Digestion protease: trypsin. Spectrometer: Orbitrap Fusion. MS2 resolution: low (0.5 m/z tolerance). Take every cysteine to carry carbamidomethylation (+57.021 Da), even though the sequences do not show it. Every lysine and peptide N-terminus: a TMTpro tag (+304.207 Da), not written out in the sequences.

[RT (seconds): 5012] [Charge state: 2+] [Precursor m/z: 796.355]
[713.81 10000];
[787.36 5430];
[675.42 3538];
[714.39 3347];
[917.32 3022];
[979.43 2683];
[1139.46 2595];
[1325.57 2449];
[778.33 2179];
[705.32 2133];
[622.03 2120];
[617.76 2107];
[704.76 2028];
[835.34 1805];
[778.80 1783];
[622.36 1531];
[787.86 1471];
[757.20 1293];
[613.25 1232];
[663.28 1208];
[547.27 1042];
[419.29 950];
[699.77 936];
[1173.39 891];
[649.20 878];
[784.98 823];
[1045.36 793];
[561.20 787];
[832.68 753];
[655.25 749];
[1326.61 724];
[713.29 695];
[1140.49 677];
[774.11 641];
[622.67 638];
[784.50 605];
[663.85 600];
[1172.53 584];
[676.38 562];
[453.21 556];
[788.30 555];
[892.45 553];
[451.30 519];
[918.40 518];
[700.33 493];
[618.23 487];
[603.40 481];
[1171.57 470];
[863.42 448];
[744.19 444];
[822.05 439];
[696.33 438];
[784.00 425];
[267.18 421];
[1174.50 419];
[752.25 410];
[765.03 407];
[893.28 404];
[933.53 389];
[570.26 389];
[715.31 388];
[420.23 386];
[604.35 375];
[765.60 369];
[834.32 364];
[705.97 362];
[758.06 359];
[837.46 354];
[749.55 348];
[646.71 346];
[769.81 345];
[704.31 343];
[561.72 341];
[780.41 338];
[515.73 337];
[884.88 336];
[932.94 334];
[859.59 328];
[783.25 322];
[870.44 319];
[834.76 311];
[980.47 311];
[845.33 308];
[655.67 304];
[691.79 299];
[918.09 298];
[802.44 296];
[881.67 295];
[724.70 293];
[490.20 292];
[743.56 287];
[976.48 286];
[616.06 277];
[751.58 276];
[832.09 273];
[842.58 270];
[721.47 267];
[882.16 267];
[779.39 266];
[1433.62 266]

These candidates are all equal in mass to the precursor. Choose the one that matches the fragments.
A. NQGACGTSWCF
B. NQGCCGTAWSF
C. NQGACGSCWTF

Result: C, NQGACGSCWTF.

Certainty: high
Fragment ions: 267.18 is y2, 453.21 is y3, 613.25 is y4, 700.33 is y5, 757.20 is y6, 917.32 is y7, 1045.36 is y9, 1173.39 is y10, 419.29 is b1, 547.27 is b2, 604.35 is b3, 675.42 is b4, 835.34 is b5, 892.45 is b6, 979.43 is b7, 1139.46 is b8, 1325.57 is b9, 787.36 is precursor-H2O 2+, 676.38 is b4 M+1, 758.06 is y6 M+1, 893.28 is b6 M+1, 980.47 is b7 M+1, 1140.49 is b8 M+1, 1174.50 is y10 M+1, 1326.61 is b9 M+1